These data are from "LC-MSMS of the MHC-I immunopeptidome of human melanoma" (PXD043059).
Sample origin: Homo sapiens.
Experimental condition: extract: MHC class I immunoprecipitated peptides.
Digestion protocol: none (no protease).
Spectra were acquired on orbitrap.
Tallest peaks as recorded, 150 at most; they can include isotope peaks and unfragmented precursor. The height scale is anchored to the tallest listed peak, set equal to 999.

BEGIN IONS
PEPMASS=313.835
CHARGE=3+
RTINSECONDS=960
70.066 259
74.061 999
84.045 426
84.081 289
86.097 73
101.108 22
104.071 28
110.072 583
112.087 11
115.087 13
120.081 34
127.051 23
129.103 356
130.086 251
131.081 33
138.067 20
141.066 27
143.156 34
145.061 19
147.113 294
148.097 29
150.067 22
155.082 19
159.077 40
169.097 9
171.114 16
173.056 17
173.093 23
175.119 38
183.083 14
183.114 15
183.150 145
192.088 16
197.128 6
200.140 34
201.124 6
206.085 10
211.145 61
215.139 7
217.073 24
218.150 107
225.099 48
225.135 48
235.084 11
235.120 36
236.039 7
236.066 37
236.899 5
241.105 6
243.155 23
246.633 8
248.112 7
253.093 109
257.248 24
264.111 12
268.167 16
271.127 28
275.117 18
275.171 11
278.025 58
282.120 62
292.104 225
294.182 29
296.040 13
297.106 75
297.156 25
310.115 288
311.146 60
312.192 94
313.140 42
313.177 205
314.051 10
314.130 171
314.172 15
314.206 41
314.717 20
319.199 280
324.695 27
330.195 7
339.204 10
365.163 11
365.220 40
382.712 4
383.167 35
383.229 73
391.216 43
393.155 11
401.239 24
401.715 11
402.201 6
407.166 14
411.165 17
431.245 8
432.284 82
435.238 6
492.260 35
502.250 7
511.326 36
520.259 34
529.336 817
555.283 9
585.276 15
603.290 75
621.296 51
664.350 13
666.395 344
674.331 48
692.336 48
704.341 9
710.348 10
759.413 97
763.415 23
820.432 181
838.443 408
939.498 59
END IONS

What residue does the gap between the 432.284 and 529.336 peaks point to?
The interval measures 97.052 and matches proline (P), residue mass 97.053.

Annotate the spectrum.
- 147.113: y1 +K
- 74.061: y1^2
- 218.150: y2 +A
- 319.199: y3 +T
- 432.284: y4 +I
- 529.336: y5 +P
- 666.395: y6 +H
- 391.216: y7^2 +D
- 838.443: y8 +G
- 159.077: b2 +TG
- 411.165: b4 +DH
- 206.085: b4^2
- 621.296: b6 +PI
- 129.103: y1-H2O
- 130.086: y1-NH3
- 200.140: y2-H2O
- 201.124: y2-NH3
- 511.326: y5-H2O
- 324.695: y6-H2O^2
- 763.415: y7-H2O
- 820.432: y8-H2O
- 141.066: b2-H2O
- 393.155: b4-H2O
- 603.290: b6-H2O
- 704.341: b7-H2O
- 131.081: a2
- 383.167: a4
- 939.498: parent
- 145.061: int(GD-CO)
- 155.082: int(TA-H2O)
- 173.056: int(GD)
- 173.093: int(TA)
- 183.150: int(PI-CO)
- 197.128: int(IT-H2O)
- 211.145: int(PI)
- 215.139: int(IT)
- 225.099: int(DH-CO)
- 235.120: int(HP)
- 253.093: int(DH)
- 294.182: int(PIT-H2O)
- 310.115: int(GDH)
- 312.192: int(PIT)
- 383.229: int(PITA)
- 407.166: int(GDHP)
- 70.066: P immonium
- 84.081: K-NH3 immonium
- 86.097: L/I immonium
- 101.108: K immonium
- 110.072: H immonium

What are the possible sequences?
TGDHPITAK, 0.99

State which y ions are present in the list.
y1, y2, y3, y4, y5, y6, y7 and y8.

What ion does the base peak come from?
Identity of m/z 74.061: y1^2 - the last residue (K), charge 2+.

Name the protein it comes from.
Sodium/potassium-transporting ATPase subunit alpha-1 (ATP1A1, P05023), residues 617 to 625 (not unique: other genes encoding it, 5).